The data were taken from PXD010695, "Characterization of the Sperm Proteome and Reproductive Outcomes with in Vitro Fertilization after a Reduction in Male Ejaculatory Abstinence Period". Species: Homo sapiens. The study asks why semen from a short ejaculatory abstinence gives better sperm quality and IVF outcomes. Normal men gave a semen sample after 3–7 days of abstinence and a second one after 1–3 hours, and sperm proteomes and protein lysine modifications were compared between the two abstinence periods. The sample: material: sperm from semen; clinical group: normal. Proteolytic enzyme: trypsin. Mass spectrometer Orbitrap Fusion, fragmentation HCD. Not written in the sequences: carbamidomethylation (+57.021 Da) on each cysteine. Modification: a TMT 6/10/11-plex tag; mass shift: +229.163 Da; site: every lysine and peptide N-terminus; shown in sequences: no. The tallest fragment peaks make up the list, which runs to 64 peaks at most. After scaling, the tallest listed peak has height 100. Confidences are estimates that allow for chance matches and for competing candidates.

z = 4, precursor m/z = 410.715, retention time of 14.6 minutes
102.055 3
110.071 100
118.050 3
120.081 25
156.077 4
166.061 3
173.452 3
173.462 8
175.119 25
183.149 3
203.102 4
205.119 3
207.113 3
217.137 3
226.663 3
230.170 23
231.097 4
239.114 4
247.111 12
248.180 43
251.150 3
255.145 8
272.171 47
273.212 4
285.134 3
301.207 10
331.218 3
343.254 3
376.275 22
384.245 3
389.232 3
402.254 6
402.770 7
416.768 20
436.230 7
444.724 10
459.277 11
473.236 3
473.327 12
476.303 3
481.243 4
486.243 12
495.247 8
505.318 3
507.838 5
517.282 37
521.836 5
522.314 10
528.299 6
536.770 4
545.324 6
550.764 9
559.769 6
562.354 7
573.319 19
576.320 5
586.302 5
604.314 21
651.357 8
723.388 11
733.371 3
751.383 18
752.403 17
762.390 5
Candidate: ATDSFHTELHPR (99%)
Modifications: only the fixed ones | Calculated monoisotopic mass: 1638.8317 Da | Intensity explained: 66% | Bonds covered: 11 of 11 | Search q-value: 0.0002 | Protein: Dickkopf-like protein 1 (DKKL1, Q9UK85) | Residues: 155-166 | Taxon: Homo sapiens | Precursor neutral mass: 1638.831 Da | Stretches of unproven order: none
Marked peaks: imm. E = 102.055 | imm. H = 110.071 | imm. F = 120.081 | y1 = 175.119 | int(TE-CO) = 203.102 | y3++ = 205.119 | intact tag = 230.170 | int(TE) = 231.097 | int(HT) = 239.114 | int(LH) = 251.150 | y2-NH3 = 255.145 | y2 = 272.171 | a1 = 273.212 | int(FH) = 285.134 | b1 = 301.207 | b2-H2O = 384.245 | b2 = 402.254 | y7-H2O++ = 436.230 | b6++ = 444.724 | int(HTEL) = 481.243 | b7-H2O++ = 486.243 | b7++ = 495.247 | b3 = 517.282 | y4 = 522.314 | b8-H2O++ = 550.764 | b8++ = 559.769 | a4 = 576.320 | b4-H2O = 586.302 | b4 = 604.314 | y5 = 651.357 | a5 = 723.388 | b11++ = 733.371 | b5 = 751.383 | y6 = 752.403